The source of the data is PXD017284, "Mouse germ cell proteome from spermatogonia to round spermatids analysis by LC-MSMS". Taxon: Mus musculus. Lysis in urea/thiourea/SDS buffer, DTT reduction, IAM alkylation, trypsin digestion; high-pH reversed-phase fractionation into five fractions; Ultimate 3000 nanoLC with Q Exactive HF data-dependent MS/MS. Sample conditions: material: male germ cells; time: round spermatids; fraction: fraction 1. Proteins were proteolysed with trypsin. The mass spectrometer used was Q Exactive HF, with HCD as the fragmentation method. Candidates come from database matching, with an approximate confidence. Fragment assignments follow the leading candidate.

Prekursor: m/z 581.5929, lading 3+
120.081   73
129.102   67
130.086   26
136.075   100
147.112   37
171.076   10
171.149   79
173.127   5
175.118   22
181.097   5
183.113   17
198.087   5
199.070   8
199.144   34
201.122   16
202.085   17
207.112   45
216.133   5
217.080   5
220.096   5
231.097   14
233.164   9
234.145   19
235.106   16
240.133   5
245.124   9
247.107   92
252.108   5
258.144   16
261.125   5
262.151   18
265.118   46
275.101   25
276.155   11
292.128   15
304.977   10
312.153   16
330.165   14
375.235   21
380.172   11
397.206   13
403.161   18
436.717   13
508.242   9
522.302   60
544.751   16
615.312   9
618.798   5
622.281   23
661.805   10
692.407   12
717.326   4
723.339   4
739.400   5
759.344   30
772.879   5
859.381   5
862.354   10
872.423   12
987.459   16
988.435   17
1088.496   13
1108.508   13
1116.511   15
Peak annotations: 147.112 [y1] | 276.155 [y2] | 508.242 [y4] | 622.281 [y5] | 759.344 [y6] | 380.172 [y6 2+] | 872.423 [y7] | 436.717 [y7 2+] | 987.459 [y8] | 1088.496 [y9] | 544.751 [y9 2+] | 661.805 [y11 2+] | 129.102 [y1-H2O] | 130.086 [y1-NH3] | 258.144 [y2-H2O] | 717.326 [y12-NH3 2+] | 275.101 [b2-H2O] | 403.161 [b3-H2O] | 265.118 [a2] | 312.153 [TDL-H2O internal] | 330.165 [TDL internal] | 120.081 [imm F] | 136.075 [imm Y]
Leading candidate: EYQSFTDLHNTMEK
Estimated confidence: almost certain
Modifications: none | Calculated monoisotopic mass: 1741.7618 Da | Precursor mass error: -2.8 ppm | Explained intensity: 47% | Backbone bonds with an ion: 9 of 13 | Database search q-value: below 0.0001 | From protein: Dynein axonemal intermediate chain 3 (Dnai3, B2RY71) | Residues whose order the peaks leave open: E1-Q3, S4-F5, T11-M12
Apparently also in the isolation window: VVVTEVKEEDAFYSK (3+), giving 199.144 [b2] | 234.145 [y2] | 397.206 [y3] | 615.312 [y5] | 859.381 [y7] | 1116.511 [y9]